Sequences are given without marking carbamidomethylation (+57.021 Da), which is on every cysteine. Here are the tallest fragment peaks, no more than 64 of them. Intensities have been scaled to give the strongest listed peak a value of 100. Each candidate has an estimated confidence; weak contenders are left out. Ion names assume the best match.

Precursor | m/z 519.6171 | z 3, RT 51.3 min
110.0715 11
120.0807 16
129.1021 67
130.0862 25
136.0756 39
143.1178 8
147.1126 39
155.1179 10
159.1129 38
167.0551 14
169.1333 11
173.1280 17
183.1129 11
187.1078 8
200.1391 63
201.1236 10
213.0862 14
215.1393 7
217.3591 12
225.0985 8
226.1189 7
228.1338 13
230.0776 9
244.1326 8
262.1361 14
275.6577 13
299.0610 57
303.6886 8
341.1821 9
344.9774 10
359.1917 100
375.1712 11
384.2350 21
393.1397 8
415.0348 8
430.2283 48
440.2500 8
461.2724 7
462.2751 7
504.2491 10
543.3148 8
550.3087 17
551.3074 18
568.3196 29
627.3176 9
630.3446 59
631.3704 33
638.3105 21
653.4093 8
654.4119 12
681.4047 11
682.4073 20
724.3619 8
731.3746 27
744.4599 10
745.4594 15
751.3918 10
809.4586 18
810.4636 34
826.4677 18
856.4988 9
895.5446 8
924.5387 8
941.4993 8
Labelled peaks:
y1 147.11
y2 262.14
y3 359.19
y4 430.23
y5 543.31
y6 630.34
y8 826.47
y9 941.50
b2 228.13
b3 375.17
b6 731.37
y1-H2O 129.10
y1-NH3 130.09
y2-H2O 244.13
y3-H2O 341.18
a2 200.14
KDPV internal 440.25
M(+15.99)LKD internal 504.25
Candidates, best first: {"NIM(+15.99)LKDPVSIAPDK": "firm"}
Modified residues: oxidation on M3 | Formula: C68H117N17O22S | Calculated monoisotopic mass: 1555.8280 Da | Intensity explained: 44% | Bonds covered: 10 of 13 | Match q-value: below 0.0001 | From protein: Quaternary amine transport ATP-binding protein (IGS65_007385, A0AAX1K1G4) | Residues: 257-270 | Precursor neutral mass: 1555.829 Da | Residues the ladder does not order: N1-I2, L4-K5, P7-V8

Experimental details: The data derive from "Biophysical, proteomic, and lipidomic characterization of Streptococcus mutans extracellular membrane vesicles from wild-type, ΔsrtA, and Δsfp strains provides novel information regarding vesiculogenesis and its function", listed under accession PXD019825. The biological material was derived from Streptococcus mutans serotype C. Digestion was done with trypsin. The experiment used Q Exactive HF as its mass spectrometer.